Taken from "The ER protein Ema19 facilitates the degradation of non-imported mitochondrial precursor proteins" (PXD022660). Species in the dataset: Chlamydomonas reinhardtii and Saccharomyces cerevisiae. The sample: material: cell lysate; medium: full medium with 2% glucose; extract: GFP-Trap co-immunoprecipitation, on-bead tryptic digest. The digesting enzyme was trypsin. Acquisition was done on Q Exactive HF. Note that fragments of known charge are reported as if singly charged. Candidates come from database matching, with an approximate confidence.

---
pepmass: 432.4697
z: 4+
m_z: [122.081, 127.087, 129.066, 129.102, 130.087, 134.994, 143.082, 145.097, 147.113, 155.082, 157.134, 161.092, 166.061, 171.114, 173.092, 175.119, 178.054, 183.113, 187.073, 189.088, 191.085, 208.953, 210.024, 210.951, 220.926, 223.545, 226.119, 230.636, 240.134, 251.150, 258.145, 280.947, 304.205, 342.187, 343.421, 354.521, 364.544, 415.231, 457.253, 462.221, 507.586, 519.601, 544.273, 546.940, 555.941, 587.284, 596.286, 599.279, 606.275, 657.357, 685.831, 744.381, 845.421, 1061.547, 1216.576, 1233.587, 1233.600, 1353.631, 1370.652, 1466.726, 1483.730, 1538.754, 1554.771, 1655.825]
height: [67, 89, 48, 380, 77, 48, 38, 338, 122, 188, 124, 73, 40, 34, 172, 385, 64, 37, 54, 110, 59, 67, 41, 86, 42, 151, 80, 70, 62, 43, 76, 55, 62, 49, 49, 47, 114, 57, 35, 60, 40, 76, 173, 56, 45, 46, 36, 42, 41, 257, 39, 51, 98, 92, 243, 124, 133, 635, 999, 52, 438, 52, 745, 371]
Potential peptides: {"ATAIHGDRTQSERER": 0.99}
Molecular formula: C68H115N27O26
Monoisotopic mass: 1725.8507 Da
Bond coverage: 9 of 14
Protein: ATP-dependent RNA helicase DED1 (DED1, P06634)
Location: 426-440
Taxon: Saccharomyces cerevisiae
Neutral mass: 1725.850 Da
Matched peaks: [(145.097, "a2+"), (155.082, "b2-H2O+"), (173.092, "b2+"), (175.119, "y1+"), (226.119, "y5+++"), (230.636, "y3++"), (251.150, "int IH"), (354.521, "y8+++"), (685.831, "y11++"), (1061.547, "y8+"), (1216.576, "y10-NH3+"), (1233.587, "y10+"), (1353.631, "y11-NH3+"), (1370.652, "y11+"), (1466.726, "y12-NH3+"), (1483.730, "y12+"), (1554.771, "y13+"), (1655.825, "y14+")]